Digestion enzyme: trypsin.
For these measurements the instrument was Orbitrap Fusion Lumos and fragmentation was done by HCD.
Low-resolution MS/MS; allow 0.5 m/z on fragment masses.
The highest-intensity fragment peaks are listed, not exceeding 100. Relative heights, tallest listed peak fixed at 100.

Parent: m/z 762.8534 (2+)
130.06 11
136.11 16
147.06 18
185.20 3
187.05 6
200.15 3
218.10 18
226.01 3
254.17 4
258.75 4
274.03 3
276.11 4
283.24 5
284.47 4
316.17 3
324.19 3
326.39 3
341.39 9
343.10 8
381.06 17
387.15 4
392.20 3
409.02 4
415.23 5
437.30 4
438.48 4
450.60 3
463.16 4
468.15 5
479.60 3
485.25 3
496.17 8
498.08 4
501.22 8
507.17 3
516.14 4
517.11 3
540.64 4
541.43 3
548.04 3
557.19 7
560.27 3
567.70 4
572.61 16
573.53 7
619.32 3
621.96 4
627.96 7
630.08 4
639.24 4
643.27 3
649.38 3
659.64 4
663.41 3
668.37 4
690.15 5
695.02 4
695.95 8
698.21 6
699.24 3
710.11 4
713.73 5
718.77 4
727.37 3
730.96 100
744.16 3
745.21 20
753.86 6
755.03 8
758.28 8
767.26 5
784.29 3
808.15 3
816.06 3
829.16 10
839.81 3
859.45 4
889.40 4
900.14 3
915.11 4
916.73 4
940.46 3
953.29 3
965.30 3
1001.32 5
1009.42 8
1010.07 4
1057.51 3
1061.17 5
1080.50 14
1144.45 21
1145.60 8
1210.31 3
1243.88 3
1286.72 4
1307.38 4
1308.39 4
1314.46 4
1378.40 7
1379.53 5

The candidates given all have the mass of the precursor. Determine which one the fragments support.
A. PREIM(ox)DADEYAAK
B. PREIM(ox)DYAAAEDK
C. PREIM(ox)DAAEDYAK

It's C: PREIM(ox)DAAEDYAK.

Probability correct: 0.99
Fragment annotation: 130.06 (y1-NH3); 136.11 (Y immonium); 147.06 (y1); 218.10 (y2); 226.01 (a2); 254.17 (b2); 381.06 (y3); 468.15 (a4); 572.61 (b10²⁺); 643.27 (b5); 758.28 (b6); 767.26 (y7); 829.16 (b7); 1144.45 (b10); 1145.60 (b10 iso1); 1307.38 (b11); 1308.39 (b11 iso1)